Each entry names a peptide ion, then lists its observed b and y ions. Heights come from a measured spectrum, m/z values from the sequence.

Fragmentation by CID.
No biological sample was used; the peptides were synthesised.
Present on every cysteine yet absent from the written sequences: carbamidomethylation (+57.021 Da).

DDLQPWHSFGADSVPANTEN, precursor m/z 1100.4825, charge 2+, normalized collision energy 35
```
477.194[0.03] (y4)
627.781[0.07] (b11(2+))
645.284[1.00] (y6)
744.352[0.03] (y7)
831.384[0.02] (y8)
864.884[0.10] (y16(2+))
892.395[0.02] (b7)
919.411[0.02] (b17(2+))
928.914[0.03] (y17(2+))
946.411[0.03] (y9)
969.935[0.07] (b18(2+))
979.427[0.02] (b8)
985.456[0.03] (y18(2+))
1017.448[0.03] (y10)
1034.456[0.10] (b19(2+))
1074.470[0.04] (y11)
1126.495[0.06] (b9)
1183.517[0.02] (b10)
1254.554[0.07] (b11)
1308.570[0.01] (y13)
1369.581[0.06] (b12)
1445.629[0.01] (y14)
1456.613[0.04] (b13)
1555.681[0.95] (b14)
1723.771[0.03] (b16)
1728.761[0.05] (y16)
1837.814[0.02] (b17)
```

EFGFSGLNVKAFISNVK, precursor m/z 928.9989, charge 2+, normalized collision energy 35
```
277.118[0.01] (b2)
334.140[0.02] (b3)
360.224[0.14] (y3)
447.256[0.60] (y4)
481.208[0.03] (b4)
503.308[0.01] (y9(2+))
540.280[0.02] (b10(2+))
560.340[0.35] (y5)
568.240[0.04] (b5)
616.872[0.05] (y11(2+))
625.262[0.02] (b6)
645.382[0.08] (y12(2+))
649.332[0.02] (b12(2+))
688.898[0.17] (y13(2+))
707.409[0.64] (y6)
738.346[0.14] (b7)
749.390[0.01] (b14(2+))
762.433[0.18] (y14(2+))
778.446[1.00] (y7)
790.943[0.47] (y15(2+))
806.412[0.02] (b15(2+))
855.946[0.09] (b16(2+))
864.478[0.20] (y16(2+))
906.541[0.11] (y8)
1005.609[0.01] (y9)
1079.552[0.25] (b10)
1119.652[0.74] (y10)
1150.589[0.15] (b11)
1232.736[0.15] (y11)
1289.758[0.45] (y12)
1297.658[0.11] (b12)
1376.790[0.40] (y13)
1410.742[0.25] (b13)
1497.774[0.08] (b14)
1523.858[0.02] (y14)
1580.880[0.02] (y15)
1611.817[0.02] (b15)
1710.885[0.05] (b16)
```

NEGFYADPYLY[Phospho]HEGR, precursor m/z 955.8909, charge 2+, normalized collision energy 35
```
301.114[0.02] (b3)
361.183[0.01] (y3)
448.183[0.04] (b4)
498.242[0.05] (y4)
557.740[0.02] (y8(2+))
611.246[0.04] (b5)
615.253[0.02] (y9(2+))
650.772[0.02] (y10(2+))
682.283[0.03] (b6)
732.303[0.09] (y11(2+))
741.272[0.11] (y5)
775.803[0.02] (b12(2+))
797.310[0.25] (b7)
805.837[0.06] (y12(2+))
834.348[0.25] (y13(2+))
840.324[0.01] (b13(2+))
854.356[0.08] (y6)
868.835[0.01] (b14(2+))
894.363[0.02] (b8)
898.869[0.10] (y14(2+))
1017.419[0.04] (y7)
1057.426[0.03] (b9)
1114.472[1.00] (y8)
1170.510[0.03] (b10)
1229.499[0.16] (y9)
1300.536[0.12] (y10)
1413.540[0.03] (b11)
1463.599[0.08] (y11)
1550.599[0.01] (b12)
1679.641[0.01] (b13)
```

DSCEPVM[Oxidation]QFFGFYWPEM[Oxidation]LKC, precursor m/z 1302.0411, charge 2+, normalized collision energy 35
```
420.228[0.01] (y3)
567.263[0.04] (y4)
673.799[0.01] (y10(2+))
688.261[0.03] (b6)
696.305[0.02] (y5)
793.358[1.00] (y6)
835.296[0.04] (b7)
958.414[0.02] (y14(2+))
963.355[0.06] (b8)
979.438[0.57] (y7)
1056.475[0.52] (y16(2+))
1110.423[0.10] (b9)
1120.996[0.06] (y17(2+))
1142.501[0.32] (y8)
1201.012[0.02] (y18(2+))
1213.021[0.02] (b19(2+))
1244.528[0.06] (y19(2+))
1257.491[0.16] (b10)
1289.569[0.04] (y9)
1314.513[0.02] (b11)
1346.591[0.35] (y10)
1461.581[0.16] (b12)
1493.659[0.20] (y11)
1624.645[0.26] (b13)
1640.728[0.12] (y12)
1768.786[0.06] (y13)
1810.724[0.44] (b14)
1915.822[0.06] (y14)
```

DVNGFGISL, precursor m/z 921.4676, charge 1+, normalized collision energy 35
```
386.167[0.02] (b4)
533.235[0.11] (b5)
536.308[0.03] (y5)
590.257[0.07] (b6)
593.329[0.07] (y6)
703.341[1.00] (b7)
707.372[0.18] (y7)
790.373[0.41] (b8)
806.441[0.02] (y8)
```

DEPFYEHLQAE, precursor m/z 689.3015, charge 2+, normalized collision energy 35
```
219.098[0.04] (y2)
245.077[0.03] (b2)
489.198[0.03] (b4)
567.267[1.00] (y9(2+))
580.256[0.05] (b9(2+))
597.299[0.04] (y5)
615.775[0.27] (b10(2+))
631.788[0.22] (y10(2+))
652.261[0.03] (b5)
726.342[0.05] (y6)
781.304[0.04] (b6)
889.405[0.08] (y7)
918.363[0.02] (b7)
1031.447[0.03] (b8)
1036.473[0.02] (y8)
1133.526[0.11] (y9)
1159.505[0.19] (b9)
1230.543[0.04] (b10)
```

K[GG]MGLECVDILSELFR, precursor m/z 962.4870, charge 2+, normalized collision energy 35
```
322.187[0.08] (y2)
374.186[0.21] (b2)
431.207[0.09] (b3)
435.271[0.25] (y3)
496.774[0.01] (y8(2+))
524.234[0.01] (b8(2+))
544.291[0.30] (b4)
546.308[0.02] (y9(2+))
564.314[0.19] (y4)
626.324[0.02] (y10(2+))
637.318[0.01] (b10(2+))
651.346[0.80] (y5)
673.334[0.40] (b5)
690.845[0.01] (y11(2+))
747.387[0.02] (y12(2+))
764.430[0.79] (y6)
775.898[0.03] (y13(2+))
801.897[0.01] (b13(2+))
833.364[0.16] (b6)
841.418[0.05] (y14(2+))
875.431[0.03] (b14(2+))
877.514[0.60] (y7)
932.433[0.40] (b7)
992.541[0.82] (y8)
1047.460[0.30] (b8)
1091.609[0.28] (y9)
1160.544[0.41] (b9)
1251.640[0.79] (y10)
1273.628[0.40] (b10)
1360.660[0.11] (b11)
1380.683[0.73] (y11)
1489.703[0.13] (b12)
1493.767[0.14] (y12)
1550.788[1.00] (y13)
1602.787[0.10] (b13)
1681.829[0.08] (y14)
1749.855[0.08] (b14)
```

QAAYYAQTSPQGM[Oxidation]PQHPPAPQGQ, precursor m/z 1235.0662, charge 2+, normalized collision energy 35
```
429.209[0.15] (y4)
434.203[0.02] (b4)
500.246[0.01] (y5)
597.299[0.06] (y6)
668.304[0.06] (b6)
694.352[0.33] (y7)
743.349[0.06] (y14(2+))
786.865[0.02] (y15(2+))
796.362[0.05] (b7)
831.411[0.12] (y8)
837.389[0.01] (y16(2+))
897.410[0.07] (b8)
901.418[0.06] (y17(2+))
936.937[0.07] (y18(2+))
984.442[0.14] (b9)
985.447[0.08] (b18(2+))
1018.468[0.14] (y19(2+))
1020.965[0.01] (b19(2+))
1056.522[1.00] (y10)
1069.492[0.01] (b20(2+))
1100.000[0.11] (y20(2+))
1133.521[0.09] (b21(2+))
1135.518[0.08] (y21(2+))
1162.032[0.08] (b22(2+))
1203.557[0.29] (y11)
1209.553[0.08] (b11)
1260.579[0.20] (y12)
1266.575[0.01] (b12)
1388.638[0.01] (y13)
1413.610[0.24] (b13)
1485.690[0.90] (y14)
1510.663[0.02] (b14)
1572.722[0.42] (y15)
1638.722[0.05] (b15)
1673.770[0.23] (y16)
1775.781[0.08] (b16)
1801.829[0.07] (y17)
1872.833[0.09] (b17)
```

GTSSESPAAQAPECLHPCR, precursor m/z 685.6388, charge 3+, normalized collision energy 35
```
333.140[0.01] (b4)
432.202[0.03] (y3)
462.183[0.06] (b5)
486.213[0.01] (y7(2+))
534.739[0.06] (y8(2+))
549.215[0.07] (b6)
569.261[0.02] (y4)
570.258[0.13] (y9(2+))
634.287[0.07] (y10(2+))
646.268[0.02] (b7)
669.806[0.07] (y11(2+))
705.324[0.04] (y12(2+))
717.305[0.01] (b8)
753.851[0.98] (y13(2+))
788.342[0.03] (b9)
797.367[1.00] (y14(2+))
861.888[0.35] (y15(2+))
905.404[0.26] (y16(2+))
916.401[0.02] (b10)
940.899[0.01] (b18(2+))
948.920[0.38] (y17(2+))
987.438[0.01] (b11)
1068.471[0.02] (y8)
```

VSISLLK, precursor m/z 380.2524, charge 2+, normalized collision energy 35
```
147.113[0.03] (y1)
187.108[0.31] (b2)
260.197[0.02] (y2)
287.202[0.03] (y5(2+))
373.281[0.03] (y3)
460.313[0.23] (y4)
573.397[1.00] (y5)
613.392[0.01] (b6)
660.429[0.54] (y6)
```

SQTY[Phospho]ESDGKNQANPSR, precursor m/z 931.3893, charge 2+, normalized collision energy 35
```
317.146[0.03] (b3)
359.204[0.30] (y3)
473.247[0.16] (y4)
543.768[0.03] (y10(2+))
544.284[0.14] (y5)
560.175[0.05] (b4)
587.284[0.01] (y11(2+))
672.342[0.14] (y6)
689.218[0.10] (b5)
773.320[0.06] (y13(2+))
776.250[0.05] (b6)
786.385[0.23] (y7)
823.844[0.21] (y14(2+))
844.333[0.01] (b15(2+))
887.873[0.01] (y15(2+))
891.277[0.45] (b7)
914.480[0.13] (y8)
971.502[1.00] (y9)
1076.393[0.03] (b9)
1086.529[0.32] (y10)
1173.561[0.30] (y11)
1190.436[0.03] (b10)
1302.603[0.11] (y12)
1318.495[0.05] (b11)
1389.532[0.06] (b12)
1503.575[0.20] (b13)
1545.633[0.03] (y13)
1646.681[0.02] (y14)
1687.660[0.01] (b15)
```

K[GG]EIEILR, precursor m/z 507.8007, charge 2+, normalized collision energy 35
```
175.119[0.10] (y1)
288.203[0.22] (y2)
372.188[0.24] (b2)
401.287[0.20] (y3)
485.272[0.26] (b3)
530.330[0.40] (y4)
614.314[0.07] (b4)
643.414[1.00] (y5)
727.398[0.12] (b5)
772.456[0.17] (y6)
840.483[0.10] (b6)
```

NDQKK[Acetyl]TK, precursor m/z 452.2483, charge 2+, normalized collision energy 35
```
147.113[0.15] (y1)
230.077[0.15] (b2)
243.619[0.02] (b4(2+))
248.160[0.15] (y2)
328.672[1.00] (b5(2+))
337.713[0.62] (y5(2+))
358.136[0.10] (b3)
379.196[0.02] (b6(2+))
395.227[0.44] (y6(2+))
418.266[0.43] (y3)
486.231[0.03] (b4)
546.361[0.25] (y4)
656.336[0.12] (b5)
674.420[0.28] (y5)
757.384[0.44] (b6)
789.446[0.02] (y6)
```

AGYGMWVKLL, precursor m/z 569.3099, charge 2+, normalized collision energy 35
```
245.186[0.36] (y2)
292.129[0.05] (b3)
329.718[0.02] (y5(2+))
349.151[0.07] (b4)
373.281[0.62] (y3)
395.238[0.02] (y6(2+))
423.749[0.03] (y7(2+))
447.221[0.13] (b8(2+))
472.349[0.37] (y4)
480.191[0.51] (b5)
503.763[0.84] (b9(2+))
505.281[0.40] (y8(2+))
533.791[0.17] (y9(2+))
658.429[0.58] (y5)
666.270[0.30] (b6)
765.339[0.72] (b7)
789.469[0.19] (y6)
846.491[0.33] (y7)
893.434[1.00] (b8)
1006.518[0.97] (b9)
1009.554[0.04] (y8)
1066.575[0.01] (y9)
```